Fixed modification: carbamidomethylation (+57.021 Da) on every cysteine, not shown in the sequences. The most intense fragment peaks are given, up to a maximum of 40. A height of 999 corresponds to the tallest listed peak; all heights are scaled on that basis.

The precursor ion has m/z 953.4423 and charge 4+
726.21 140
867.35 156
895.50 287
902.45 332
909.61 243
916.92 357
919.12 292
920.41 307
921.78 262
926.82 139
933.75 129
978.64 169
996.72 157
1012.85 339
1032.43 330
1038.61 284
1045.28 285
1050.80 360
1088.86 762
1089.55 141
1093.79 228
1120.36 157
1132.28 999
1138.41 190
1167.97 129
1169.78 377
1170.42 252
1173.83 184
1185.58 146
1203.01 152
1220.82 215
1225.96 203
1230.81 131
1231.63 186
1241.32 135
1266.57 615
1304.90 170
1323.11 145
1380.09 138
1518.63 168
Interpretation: GM(ox)VLDENYNNLANAVISVSGIN(deam)HDVTSGDHGDYFR (toss-up, 50%); alternatively GM(ox)VLDENYNNLANAVISVSGINHDVTSGDHGDYFR picked at isotope +1 (long shot, 25%)
Fragment annotation, taking the likeliest candidate: {"y15++": 867.35, "b8-H2O or y26+++": 920.41, "y28+++": 1012.85, "y19++": 1032.43, "y29+++": 1050.80, "y20++": 1088.86, "y31+++": 1132.28, "y21++ or a10": 1138.41, "y33+++": 1203.01, "y24++": 1266.57, "y25++": 1323.11, "y26++ or b26++": 1380.09, "y28++ or b14-NH3": 1518.63}

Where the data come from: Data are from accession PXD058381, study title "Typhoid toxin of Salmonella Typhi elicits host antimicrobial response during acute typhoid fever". Sample from Homo sapiens. Conditions of this sample: material: blood plasma, immunodepleted of 14 abundant proteins. Proteins were subjected to digestion with trypsin. MS2 spectra: CID, acquired on LTQ Orbitrap Elite. MS2 resolution: low (0.5 m/z tolerance).